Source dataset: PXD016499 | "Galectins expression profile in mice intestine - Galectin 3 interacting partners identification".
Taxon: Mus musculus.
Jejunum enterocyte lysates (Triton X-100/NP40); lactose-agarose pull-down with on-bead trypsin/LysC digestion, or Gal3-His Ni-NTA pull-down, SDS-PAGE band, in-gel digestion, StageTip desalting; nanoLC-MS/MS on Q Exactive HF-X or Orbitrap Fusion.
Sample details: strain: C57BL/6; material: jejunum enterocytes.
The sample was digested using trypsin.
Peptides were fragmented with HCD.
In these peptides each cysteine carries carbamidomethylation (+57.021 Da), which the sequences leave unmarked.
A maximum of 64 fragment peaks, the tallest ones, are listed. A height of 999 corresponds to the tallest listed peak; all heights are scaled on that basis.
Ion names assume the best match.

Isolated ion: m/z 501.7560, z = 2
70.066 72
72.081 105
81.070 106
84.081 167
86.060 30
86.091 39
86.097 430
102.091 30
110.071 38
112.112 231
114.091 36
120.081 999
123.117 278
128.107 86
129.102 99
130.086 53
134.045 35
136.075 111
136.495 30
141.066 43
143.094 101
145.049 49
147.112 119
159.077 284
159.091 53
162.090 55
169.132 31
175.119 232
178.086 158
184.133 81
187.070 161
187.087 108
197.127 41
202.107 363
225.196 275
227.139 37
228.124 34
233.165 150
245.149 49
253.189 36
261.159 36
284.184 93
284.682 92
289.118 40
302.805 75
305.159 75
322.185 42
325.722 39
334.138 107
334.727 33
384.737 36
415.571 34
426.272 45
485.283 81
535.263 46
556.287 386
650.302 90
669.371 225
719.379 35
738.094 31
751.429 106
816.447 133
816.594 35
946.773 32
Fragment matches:
mz,ion
86.097,L/I immonium
120.081,F immonium
159.077,a2
175.119,y1
187.070,b2
233.165,int(FL-CO)
261.159,int(FL)
305.159,y2-NH3
322.185,y2
334.138,b3
556.287,y4
669.371,y5
816.447,y6
Call: DAFLSFFR (0.99)
Error: +0.4 ppm
Intensity explained: 44%
Cleavages seen: 5 of 7
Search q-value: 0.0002
Species: Mus musculus
Neutral mass: 1001.497 Da
Order not fixed by the main ion series: D1-A2, S5-F6